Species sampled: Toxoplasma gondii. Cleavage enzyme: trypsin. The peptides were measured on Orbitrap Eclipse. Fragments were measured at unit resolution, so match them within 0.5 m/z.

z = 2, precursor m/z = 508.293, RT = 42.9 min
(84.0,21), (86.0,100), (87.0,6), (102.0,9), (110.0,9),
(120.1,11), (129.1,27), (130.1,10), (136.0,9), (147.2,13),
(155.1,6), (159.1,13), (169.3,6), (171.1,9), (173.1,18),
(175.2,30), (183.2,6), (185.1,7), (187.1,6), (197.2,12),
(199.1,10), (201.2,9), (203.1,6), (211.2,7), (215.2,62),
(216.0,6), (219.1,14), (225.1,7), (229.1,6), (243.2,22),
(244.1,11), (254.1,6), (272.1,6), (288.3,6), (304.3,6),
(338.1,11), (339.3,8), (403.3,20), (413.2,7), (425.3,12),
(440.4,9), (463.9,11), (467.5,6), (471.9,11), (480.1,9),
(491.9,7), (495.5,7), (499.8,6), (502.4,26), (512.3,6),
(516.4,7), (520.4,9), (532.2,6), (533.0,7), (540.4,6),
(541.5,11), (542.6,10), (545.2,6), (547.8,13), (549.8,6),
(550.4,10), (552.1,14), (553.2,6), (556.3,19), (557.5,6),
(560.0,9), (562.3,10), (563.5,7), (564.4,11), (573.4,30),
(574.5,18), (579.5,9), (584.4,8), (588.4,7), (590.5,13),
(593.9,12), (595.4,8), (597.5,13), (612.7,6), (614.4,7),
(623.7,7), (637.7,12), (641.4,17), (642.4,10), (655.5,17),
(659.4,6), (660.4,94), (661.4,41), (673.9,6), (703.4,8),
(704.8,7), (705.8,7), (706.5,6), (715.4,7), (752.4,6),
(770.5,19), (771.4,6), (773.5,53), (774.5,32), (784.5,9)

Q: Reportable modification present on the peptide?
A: Nope.

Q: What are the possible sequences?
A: EIISAVVER [secure]

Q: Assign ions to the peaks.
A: 86.0 -> L/I immonium, 175.2 -> y1, 215.2 -> a2, 225.1 -> b2-H2O, 243.2 -> b2, 304.3 -> y2, 403.3 -> y3, 425.3 -> b4-H2O, 502.4 -> y4, 556.3 -> y5-NH3, 557.5 -> y5-NH3 13C, 573.4 -> y5, 595.4 -> b6-H2O, 660.4 -> y6, 661.4 -> y6 13C, 773.5 -> y7, 774.5 -> y7 13C

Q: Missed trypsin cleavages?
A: It has none.

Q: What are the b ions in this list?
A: b2.